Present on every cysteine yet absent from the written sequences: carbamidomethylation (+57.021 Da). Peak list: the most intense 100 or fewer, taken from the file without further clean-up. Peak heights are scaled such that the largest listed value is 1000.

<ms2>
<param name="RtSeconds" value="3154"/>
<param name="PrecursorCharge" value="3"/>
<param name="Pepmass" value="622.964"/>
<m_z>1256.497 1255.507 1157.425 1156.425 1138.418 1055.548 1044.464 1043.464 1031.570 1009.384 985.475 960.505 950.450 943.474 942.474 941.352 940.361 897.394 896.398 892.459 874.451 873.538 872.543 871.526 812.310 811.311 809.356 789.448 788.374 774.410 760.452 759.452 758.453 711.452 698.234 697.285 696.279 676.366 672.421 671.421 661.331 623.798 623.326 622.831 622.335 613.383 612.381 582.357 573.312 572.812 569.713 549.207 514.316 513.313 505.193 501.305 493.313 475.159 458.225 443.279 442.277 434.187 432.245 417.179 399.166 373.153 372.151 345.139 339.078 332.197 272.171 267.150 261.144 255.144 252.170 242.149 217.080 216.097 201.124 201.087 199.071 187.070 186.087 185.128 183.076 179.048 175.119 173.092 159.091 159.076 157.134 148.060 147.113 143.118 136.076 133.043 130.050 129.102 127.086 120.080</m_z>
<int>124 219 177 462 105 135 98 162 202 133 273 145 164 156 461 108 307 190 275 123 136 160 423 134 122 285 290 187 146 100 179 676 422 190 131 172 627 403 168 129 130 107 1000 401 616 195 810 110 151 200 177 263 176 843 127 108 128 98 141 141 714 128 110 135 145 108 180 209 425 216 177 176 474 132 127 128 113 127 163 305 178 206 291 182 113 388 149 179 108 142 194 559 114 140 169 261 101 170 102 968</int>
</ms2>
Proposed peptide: no reliable match
Precursor neutral mass: 1865.870 Da

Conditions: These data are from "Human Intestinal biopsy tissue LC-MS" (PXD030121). Species: Homo sapiens. Sample conditions: material: colon biopsy tissue; clinical group: severe ulcerative colitis; treatment: none (no infliximab history). Protein cleavage by trypsin. Spectra were recorded on Orbitrap Exploris 480 using HCD fragmentation.